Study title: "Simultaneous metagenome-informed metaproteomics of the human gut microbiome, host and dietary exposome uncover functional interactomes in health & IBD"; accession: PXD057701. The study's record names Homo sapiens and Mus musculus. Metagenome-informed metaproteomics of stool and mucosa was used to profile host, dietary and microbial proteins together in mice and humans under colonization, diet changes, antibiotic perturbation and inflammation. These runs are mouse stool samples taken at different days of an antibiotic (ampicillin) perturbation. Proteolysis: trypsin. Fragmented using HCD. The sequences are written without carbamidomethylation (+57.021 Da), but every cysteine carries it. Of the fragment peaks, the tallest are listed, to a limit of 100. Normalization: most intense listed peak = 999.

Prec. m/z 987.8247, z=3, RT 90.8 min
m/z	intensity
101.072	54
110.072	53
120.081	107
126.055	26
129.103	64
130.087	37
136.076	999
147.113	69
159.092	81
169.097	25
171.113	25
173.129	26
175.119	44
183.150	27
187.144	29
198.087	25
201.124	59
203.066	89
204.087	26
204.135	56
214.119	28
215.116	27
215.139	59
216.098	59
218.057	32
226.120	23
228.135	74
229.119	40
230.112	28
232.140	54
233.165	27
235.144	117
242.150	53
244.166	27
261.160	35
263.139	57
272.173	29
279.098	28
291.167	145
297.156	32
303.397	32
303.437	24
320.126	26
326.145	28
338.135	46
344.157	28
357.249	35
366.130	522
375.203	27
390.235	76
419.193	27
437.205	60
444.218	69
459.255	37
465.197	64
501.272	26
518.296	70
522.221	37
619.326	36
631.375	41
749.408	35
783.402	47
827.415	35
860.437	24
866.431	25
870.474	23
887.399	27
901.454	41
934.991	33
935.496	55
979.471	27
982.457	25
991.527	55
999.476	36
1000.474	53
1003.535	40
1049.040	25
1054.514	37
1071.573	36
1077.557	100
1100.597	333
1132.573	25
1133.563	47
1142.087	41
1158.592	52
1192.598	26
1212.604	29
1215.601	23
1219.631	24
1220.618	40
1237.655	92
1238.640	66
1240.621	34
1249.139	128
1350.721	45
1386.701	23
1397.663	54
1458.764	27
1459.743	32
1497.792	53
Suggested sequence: SDYVGGTQGDLEEIFLHPGESVIQVSGK
Reliability: 99%
Modifications: none | Monoisotopic mass: 2960.4403 Da | Error: +4.0 ppm | Cleavages seen: 20 of 27 | From protein: Zymogen granule membrane protein 16 (Zg16, Q8K0C5) | Species: Mus musculus | Specificity: one end was not made by the enzyme
Peak identities:
101.072 → imm(Q)
110.072 → imm(H)
120.081 → imm(F)
129.103 → y1-H2O
130.087 → y1-NH3
136.076 → imm(Y)
147.113 → y1
198.087 → int GGT-H2O
201.124 → int DL-CO
203.066 → b2
204.135 → y2
214.119 → int VGG
216.098 → int GGT
228.135 → int QV
229.119 → int DL
230.112 → int TQ
233.165 → int IF-CO
235.144 → int YV-CO
242.150 → int IQ
261.160 → int IF
263.139 → int YV
279.098 → int DY
291.167 → y3
338.135 → a3
344.157 → int GGTQ
366.130 → b3
390.235 → y4
437.205 → a4
465.197 → b4
501.272 → y5-NH3
518.296 → y5
522.221 → b5
619.326 → y12++
631.375 → y6
749.408 → y14++
870.474 → y16++
934.991 → y17++
935.496 → y17++ isotope
991.527 → y18++
999.476 → b19-H2O++
1003.535 → y10
1049.040 → y19++
1077.557 → y20++
1100.597 → y11
1132.573 → y21-H2O++
1219.631 → y12-H2O
1220.618 → y23++
1237.655 → y12
1240.621 → y24-NH3++
1249.139 → y24++
1350.721 → y13
1497.792 → y14